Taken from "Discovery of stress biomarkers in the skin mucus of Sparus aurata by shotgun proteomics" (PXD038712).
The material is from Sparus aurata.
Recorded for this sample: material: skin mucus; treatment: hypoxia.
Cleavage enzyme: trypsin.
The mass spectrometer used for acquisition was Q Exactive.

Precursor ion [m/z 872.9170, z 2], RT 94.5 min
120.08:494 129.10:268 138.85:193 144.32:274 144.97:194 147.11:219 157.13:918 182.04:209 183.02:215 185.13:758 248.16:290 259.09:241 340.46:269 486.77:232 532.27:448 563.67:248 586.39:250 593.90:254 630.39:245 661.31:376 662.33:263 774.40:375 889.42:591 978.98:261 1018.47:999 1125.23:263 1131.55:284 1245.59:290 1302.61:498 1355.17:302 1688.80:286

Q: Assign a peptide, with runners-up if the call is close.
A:
#1 AIEEGNLEDIEEEVR (near certain)

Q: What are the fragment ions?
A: 1018.47 [y8] | 157.13 [a2] | 185.13 [b2] | 889.42 [y7] | 1302.61 [y11] | 532.27 [y4] | 661.31 [y5] | 774.40 [y6] | 1245.59 [y10] | 1131.55 [y9] | 259.09 [internal-EE]

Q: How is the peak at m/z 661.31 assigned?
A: mz=661.31; ion=y5; description=the last 5 residues (EEEVR), charge 1+